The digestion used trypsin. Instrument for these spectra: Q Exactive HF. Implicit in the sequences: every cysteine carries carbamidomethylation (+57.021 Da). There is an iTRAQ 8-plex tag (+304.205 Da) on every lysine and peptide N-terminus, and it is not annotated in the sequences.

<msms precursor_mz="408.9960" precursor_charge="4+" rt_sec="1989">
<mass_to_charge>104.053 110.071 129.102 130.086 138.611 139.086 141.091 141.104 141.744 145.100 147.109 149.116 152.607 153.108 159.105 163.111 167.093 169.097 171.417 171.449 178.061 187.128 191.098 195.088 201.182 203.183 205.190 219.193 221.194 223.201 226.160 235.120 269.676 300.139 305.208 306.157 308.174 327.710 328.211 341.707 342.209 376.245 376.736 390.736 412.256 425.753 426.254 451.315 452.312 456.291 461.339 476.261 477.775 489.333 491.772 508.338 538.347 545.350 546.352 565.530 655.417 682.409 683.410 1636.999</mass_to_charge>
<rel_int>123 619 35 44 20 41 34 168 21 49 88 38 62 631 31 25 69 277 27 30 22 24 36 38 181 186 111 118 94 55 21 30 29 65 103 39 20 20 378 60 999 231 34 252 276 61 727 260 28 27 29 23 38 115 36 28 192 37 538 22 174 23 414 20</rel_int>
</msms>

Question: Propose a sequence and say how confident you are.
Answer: ALGHPAMLSK, high

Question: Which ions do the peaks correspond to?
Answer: b4++ at 342.209; b6++ at 426.254; H immonium at 110.071; b3+ at 546.352; b4+ at 683.410; internal PA at 169.097; y1+ at 451.315; b5++ at 390.736; b1+ at 376.245; y2+ at 538.347; a4+ at 655.417; M immonium at 104.053; b2+ at 489.333; internal GH-CO at 167.093; internal HPA at 306.157; internal GH at 195.088; b7++ at 491.772; internal HP at 235.120; y2++ at 269.676; a2+ at 461.339; y1++ at 226.160

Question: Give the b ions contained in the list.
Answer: b1, b2, b3, b4, b5, b6 and b7.

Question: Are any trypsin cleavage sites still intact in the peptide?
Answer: Zero.

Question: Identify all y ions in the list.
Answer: y1 and y2.